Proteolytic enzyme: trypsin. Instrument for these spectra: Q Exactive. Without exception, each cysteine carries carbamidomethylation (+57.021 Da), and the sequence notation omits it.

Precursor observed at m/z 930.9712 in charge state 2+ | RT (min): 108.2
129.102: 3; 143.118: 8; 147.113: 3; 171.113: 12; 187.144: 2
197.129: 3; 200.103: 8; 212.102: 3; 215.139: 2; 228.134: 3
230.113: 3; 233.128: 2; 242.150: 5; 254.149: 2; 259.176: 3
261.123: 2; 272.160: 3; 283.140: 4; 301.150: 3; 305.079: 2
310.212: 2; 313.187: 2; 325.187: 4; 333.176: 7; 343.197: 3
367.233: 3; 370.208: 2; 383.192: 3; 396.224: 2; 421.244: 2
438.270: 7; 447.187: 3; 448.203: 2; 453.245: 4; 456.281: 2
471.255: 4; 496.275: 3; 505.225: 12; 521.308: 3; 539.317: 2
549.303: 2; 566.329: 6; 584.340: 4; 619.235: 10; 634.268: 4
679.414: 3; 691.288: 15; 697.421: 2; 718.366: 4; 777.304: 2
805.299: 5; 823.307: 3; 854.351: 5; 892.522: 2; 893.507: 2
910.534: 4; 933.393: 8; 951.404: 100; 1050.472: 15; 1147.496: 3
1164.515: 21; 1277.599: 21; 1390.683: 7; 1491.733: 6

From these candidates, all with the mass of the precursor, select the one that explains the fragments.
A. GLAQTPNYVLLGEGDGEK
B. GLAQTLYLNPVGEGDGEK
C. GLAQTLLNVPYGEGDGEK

C

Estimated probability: 99%
Matched peaks: y1-H2O = 129.102, a2 = 143.118, y1 = 147.113, b2 = 171.113, int(TL-CO) = 187.144, int(VP) = 197.129, int(AQ) = 200.103, int(QT-H2O) = 212.102, int(TL) = 215.139, int(LN) = 228.134, int(QT) = 230.113, int(PY-CO) = 233.128, b3 = 242.150, int(PY) = 261.123, int(AQT-H2O) = 283.140, int(AQT) = 301.150, int(LAQ) = 313.187, int(QTL-H2O) = 325.187, y3 = 333.176, int(QTL) = 343.197, b4 = 370.208, int(PYGE) = 447.187, y4 = 448.203, b5-H2O = 453.245, int(QTLL) = 456.281, b5 = 471.255, y5 = 505.225, b6-H2O = 566.329, b6 = 584.340, int(PYGEGD) = 619.235, y6 = 634.268, b7-H2O = 679.414, y7 = 691.288, b7 = 697.421, y8 = 854.351, b9-H2O = 892.522, b9-NH3 = 893.507, b9 = 910.534, y9-H2O = 933.393, y9 = 951.404, y10 = 1050.472, y11-NH3 = 1147.496, y11 = 1164.515, y12 = 1277.599, y13 = 1390.683, y14 = 1491.733